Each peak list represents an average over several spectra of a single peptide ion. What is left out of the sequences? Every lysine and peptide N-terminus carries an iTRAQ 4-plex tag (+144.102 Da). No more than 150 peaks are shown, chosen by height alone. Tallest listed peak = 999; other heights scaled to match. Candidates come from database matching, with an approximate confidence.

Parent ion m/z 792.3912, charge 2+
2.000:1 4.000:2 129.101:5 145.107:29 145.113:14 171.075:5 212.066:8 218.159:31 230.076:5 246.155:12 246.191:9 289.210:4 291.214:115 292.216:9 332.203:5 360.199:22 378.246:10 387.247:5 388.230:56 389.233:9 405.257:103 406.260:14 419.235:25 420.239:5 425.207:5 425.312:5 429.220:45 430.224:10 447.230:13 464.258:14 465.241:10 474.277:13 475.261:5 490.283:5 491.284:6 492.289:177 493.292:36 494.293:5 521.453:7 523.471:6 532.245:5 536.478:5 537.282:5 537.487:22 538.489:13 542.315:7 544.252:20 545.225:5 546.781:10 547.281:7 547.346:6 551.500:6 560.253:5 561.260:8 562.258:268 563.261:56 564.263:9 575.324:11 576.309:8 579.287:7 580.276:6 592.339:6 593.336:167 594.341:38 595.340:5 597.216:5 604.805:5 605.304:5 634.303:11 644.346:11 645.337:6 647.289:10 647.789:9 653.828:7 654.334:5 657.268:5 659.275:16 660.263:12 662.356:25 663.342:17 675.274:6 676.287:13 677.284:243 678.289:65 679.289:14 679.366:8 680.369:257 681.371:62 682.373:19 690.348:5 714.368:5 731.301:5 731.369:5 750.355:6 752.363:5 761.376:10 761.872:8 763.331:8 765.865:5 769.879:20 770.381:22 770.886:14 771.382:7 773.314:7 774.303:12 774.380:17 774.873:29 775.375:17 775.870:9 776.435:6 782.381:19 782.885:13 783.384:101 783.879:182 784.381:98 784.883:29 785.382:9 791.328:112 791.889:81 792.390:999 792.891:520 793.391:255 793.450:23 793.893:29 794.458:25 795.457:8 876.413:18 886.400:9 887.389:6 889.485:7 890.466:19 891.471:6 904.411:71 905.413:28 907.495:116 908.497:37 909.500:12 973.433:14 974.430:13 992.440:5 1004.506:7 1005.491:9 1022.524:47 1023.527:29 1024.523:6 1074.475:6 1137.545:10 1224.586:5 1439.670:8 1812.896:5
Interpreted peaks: intact tag at 145.107, a1 at 218.159, internal DN at 230.076, b1 at 246.155, y1 at 291.214, y1 iso1 at 292.216, a2 at 332.203, b2 at 360.199, y2-H2O at 387.247, y2-NH3 at 388.230, y2-NH3 iso1 at 389.233, y2 at 405.257, y2 iso1 at 406.260, a3 at 419.235, a3 iso1 at 420.239, b3-H2O at 429.220, b3-H2O iso1 at 430.224, b3 at 447.230, y3-H2O at 474.277, y3-NH3 at 475.261, y3 at 492.289, y3 iso1 at 493.292, y3 iso2 at 494.293, b4-H2O at 544.252, b4 at 562.258, b4 iso1 at 563.261, b4 iso2 at 564.263, y4-H2O at 575.324, y4-NH3 at 576.309, y4 at 593.336, y4 iso1 at 594.341, y4 iso2 at 595.340, b5-H2O at 659.275, b5-NH3 at 660.263, y5-H2O at 662.356, y5-NH3 at 663.342, b5 at 677.284, b5 iso1 at 678.289, b5 iso2 at 679.289, y5 at 680.369, y5 iso1 at 681.371, y5 iso2 at 682.373, b6-H2O at 773.314, b6-NH3 at 774.303, parent-H2O^2+ at 783.384, parent-NH3^2+ at 783.879, parent-NH3^2+ iso1 at 784.381, parent-NH3^2+ iso2 at 784.883, parent-NH3^2+ iso3 at 785.382, parent^2+ at 792.390, parent^2+ iso1 at 792.891, parent^2+ iso2 at 793.391, parent^2+ iso3 at 793.893, a7 at 876.413, b7-H2O at 886.400, b7-NH3 at 887.389, y7-H2O at 889.485, y7-NH3 at 890.466, y7-NH3 iso1 at 891.471, b7 at 904.411, b7 iso1 at 905.413, y7 at 907.495, y7 iso1 at 908.497, y7 iso2 at 909.500, b8-H2O at 973.433, b8-H2O iso1 at 974.430, y8-H2O at 1004.506, y8-NH3 at 1005.491, y8 at 1022.524, y8 iso1 at 1023.527, y8 iso2 at 1024.523, b9-H2O at 1074.475, y9 at 1137.545, y10 at 1224.586
Leading candidate: TNSDDNLSTSNK
How sure: high
Calculated monoisotopic mass: 1582.7678 Da | Intensity explained: 85% | Order not fixed by the main ion series: N6-L7

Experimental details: Organism(s): Plasmodium falciparum. Frag. method: HCD.